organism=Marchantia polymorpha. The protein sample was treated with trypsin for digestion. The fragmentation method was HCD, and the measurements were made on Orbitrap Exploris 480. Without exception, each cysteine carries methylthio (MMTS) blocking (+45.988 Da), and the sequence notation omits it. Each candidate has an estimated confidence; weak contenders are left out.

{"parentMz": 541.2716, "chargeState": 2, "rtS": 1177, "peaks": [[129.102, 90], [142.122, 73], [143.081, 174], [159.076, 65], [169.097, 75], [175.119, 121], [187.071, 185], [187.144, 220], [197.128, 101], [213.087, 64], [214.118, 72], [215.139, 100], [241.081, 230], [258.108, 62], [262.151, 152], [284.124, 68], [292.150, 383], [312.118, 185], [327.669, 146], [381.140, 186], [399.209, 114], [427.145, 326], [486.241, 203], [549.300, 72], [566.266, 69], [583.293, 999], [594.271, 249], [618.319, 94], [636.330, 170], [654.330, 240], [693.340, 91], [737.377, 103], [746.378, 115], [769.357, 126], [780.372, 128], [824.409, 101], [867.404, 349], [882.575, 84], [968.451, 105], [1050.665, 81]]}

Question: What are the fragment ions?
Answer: 594.27 [y6], 693.34 [y7], 780.37 [y8], 867.40 [y9], 968.45 [y10], 215.14 [b2], 129.10 [y1-H2O], 197.13 [b2-H2O], 187.14 [a2]

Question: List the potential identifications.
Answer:
* LTSSVGSSSEK (confidence 99%)

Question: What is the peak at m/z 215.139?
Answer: The peak at m/z 215.139 belongs to b2, i.e. the first 2 residues (LT), charge 1+.

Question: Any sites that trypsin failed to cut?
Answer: Zero.

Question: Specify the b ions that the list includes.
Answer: b2.

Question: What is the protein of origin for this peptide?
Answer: Fe2OG dioxygenase domain-containing protein (Mp_1g16590, A0AAF6AQW4), residues 745 to 755 (other genes whose proteins hold it: 1).